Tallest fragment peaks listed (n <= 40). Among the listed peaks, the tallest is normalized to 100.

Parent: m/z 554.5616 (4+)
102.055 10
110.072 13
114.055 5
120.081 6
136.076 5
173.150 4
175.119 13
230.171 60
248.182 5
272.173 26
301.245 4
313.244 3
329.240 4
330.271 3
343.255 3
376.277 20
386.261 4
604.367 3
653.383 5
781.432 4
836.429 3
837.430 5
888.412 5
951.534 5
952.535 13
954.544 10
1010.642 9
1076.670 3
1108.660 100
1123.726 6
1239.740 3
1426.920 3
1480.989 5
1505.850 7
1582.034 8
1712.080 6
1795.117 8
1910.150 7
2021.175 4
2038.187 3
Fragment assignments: intact tag 230.171 | y1+ 376.277 | immonium E 102.055 | y4+ 1010.642 | y7+ 1582.034 | y5+ 1123.726 | y3+ 653.383 | b1+ 114.055 | y6+ 1480.989 | immonium Y 136.076 | y11-CH4SO+ 2038.187
First choice: [Acetyl]-AEDM[Oxidation]ETK[TMT6plex]IK[TMT6plex]NYK[TMT6plex]
Conf.: 0.99
Elemental formula: C89[13C]12H166N19[15N]3O30S | Calculated mass: 2214.2175 Da | Precursor mass error: -0.1 ppm | Share of listed intensity explained: 33% | Protein's organism: Homo sapiens | Precursor neutral mass: 2214.217 Da

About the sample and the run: Source species: Homo sapiens. The sample: strain: iPSC line with NKX2-1 GFP and SFTPC tdTomato reporters; material: iPSC-derived alveolar epithelial type 2 cells; genotype: doxycycline-inducible KRAS G12D in AAVS1; extract: whole proteome; tmt mix: doxycycline vs vehicle. Cleavage enzyme: trypsin. The instrument was Q Exactive HF-X. Charge deconvolution was applied to those fragments whose charge was readable.